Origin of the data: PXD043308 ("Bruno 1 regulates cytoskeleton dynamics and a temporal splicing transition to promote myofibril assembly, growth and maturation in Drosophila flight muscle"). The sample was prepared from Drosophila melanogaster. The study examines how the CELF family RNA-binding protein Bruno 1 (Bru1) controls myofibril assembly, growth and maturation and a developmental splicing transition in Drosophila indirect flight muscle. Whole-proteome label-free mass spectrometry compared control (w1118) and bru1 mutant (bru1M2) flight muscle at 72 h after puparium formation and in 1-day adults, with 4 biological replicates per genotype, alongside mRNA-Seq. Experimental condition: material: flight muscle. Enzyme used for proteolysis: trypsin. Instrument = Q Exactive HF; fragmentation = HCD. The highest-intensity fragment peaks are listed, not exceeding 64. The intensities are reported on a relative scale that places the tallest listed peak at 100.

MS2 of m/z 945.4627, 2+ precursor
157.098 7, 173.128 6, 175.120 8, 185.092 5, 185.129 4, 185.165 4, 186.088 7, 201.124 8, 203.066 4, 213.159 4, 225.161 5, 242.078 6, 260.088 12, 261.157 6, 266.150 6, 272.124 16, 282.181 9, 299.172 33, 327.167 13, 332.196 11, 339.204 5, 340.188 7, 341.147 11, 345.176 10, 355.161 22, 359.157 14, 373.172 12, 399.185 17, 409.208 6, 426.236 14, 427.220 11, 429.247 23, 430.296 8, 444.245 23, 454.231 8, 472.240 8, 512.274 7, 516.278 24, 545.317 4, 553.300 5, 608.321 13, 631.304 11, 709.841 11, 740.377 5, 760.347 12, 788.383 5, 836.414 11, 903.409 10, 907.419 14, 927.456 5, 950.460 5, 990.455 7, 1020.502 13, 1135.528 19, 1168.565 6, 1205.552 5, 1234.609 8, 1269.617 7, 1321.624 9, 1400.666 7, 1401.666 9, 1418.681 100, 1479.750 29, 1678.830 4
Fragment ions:
  1418.681 y13
  516.278 y5
  429.247 y4
  444.245 a5
  1135.528 y10
  399.185 internal PSVD
  272.124 b3
  907.419 y8
  359.157 b4
  1020.502 y9
  373.172 internal GDSL
  260.088 internal GDS
  760.347 y7
  631.304 y6
  709.841 y13^2+
  332.196 y3
  341.147 b4-H2O
  1321.624 y12
  1401.666 y13-NH3
  454.231 b5-H2O
  201.124 internal SL
  1234.609 y11
  472.240 b5
  1400.666 y13-H2O
  186.088 internal AN
  512.274 internal PSVDL
  157.098 b2
  261.157 y2
  173.128 internal SL-CO
  242.078 internal GDS-H2O
  185.092 internal PS
  203.066 internal DS
First choice: VGDSLPSVDLFEDSPANK
Confidence: very high
Modifications: none
Elemental formula: C82H128N20O31
Monoisotopic mass: 1888.9054 Da
Error: +2.9 ppm
Cleavages seen: 15 of 17
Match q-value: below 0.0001
Precursor neutral mass: 1888.911 Da
Residues whose order the peaks leave open: V1-G2, N17-K18